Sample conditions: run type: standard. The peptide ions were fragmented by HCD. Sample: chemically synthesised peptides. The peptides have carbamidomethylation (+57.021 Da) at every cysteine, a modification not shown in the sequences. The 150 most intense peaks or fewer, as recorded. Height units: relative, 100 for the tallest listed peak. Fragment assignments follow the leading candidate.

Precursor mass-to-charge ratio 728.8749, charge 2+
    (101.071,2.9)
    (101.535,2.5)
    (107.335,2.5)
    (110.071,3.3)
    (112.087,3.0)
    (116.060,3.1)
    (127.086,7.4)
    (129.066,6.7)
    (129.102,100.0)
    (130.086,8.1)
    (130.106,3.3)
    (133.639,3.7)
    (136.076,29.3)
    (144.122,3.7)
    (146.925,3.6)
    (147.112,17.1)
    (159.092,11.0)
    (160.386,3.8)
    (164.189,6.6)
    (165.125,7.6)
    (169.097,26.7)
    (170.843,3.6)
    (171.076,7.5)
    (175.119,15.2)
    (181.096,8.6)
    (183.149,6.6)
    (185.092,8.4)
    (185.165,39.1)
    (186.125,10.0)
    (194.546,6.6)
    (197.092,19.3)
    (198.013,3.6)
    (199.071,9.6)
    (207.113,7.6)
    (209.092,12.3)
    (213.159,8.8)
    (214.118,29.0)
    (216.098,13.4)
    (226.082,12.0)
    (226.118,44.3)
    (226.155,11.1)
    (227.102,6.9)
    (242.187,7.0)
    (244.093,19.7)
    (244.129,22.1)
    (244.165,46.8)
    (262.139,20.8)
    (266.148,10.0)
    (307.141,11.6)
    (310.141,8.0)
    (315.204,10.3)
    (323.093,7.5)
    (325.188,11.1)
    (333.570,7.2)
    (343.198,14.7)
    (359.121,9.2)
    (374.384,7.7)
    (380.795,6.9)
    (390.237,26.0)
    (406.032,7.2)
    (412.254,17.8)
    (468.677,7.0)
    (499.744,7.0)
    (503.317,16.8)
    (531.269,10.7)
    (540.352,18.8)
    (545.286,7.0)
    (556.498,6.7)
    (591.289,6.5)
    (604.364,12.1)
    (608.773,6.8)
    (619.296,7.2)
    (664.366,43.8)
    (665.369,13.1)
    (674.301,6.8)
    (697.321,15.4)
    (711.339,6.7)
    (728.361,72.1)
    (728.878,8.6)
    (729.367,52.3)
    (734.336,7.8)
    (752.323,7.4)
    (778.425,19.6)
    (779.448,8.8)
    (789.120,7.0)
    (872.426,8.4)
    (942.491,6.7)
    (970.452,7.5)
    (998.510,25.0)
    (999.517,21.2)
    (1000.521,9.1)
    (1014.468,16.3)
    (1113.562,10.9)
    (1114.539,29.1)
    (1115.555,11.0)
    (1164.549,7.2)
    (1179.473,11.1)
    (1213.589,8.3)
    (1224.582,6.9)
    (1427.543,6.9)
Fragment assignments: 129.102: y1-H2O | 244.165: y2 | 226.118: b2-H2O | 1114.539: y10 | 244.129: b2 | 540.352: y5 | 412.254: y4 | 147.112: y1 | 343.198: b3 | 226.155: y2-H2O | 325.188: b3-H2O | 159.092: immonium W | 315.204: y3 | 266.148: int PAP | 728.878: parent 2+ | 1213.589: b11 | 130.086: y1-NH3 | 227.102: b2-NH3 | 942.491: y8 | 130.106: y1-H2O M+1
Peptide matches:
- DKVDGTWDKPAPK (very high)
Formula: C65H101N17O21 | Theoretical neutral mass: 1455.7358 Da | Observed mass: 1455.735 Da